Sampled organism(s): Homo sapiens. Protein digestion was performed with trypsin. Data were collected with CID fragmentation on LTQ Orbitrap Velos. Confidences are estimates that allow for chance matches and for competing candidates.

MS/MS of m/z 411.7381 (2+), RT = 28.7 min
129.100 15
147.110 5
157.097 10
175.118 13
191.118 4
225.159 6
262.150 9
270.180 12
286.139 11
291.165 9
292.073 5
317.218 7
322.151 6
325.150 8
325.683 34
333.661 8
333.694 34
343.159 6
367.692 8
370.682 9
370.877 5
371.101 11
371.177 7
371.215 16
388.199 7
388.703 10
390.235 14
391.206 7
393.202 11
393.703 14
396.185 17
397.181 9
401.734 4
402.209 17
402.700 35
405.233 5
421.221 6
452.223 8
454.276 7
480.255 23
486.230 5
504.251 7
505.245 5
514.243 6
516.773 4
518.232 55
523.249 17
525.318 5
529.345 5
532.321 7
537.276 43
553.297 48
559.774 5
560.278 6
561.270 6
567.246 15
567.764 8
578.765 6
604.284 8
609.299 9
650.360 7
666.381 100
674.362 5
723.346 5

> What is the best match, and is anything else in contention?
- GVLYVGSK	0.95

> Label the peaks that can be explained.
157.097	b_2+
270.180	b_3+
291.165	y_3+
333.694	y_6++
390.235	y_4+
553.297	y_5+
666.381	y_6+

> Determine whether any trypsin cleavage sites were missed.
Count: 0.

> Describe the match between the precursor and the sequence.
m/z (calc) = 411.7396; error = -3.7 ppm.

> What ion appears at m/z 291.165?
The peak at m/z 291.165 is the ion y_3+, which here means the last 3 residues (GSK), charge 1+.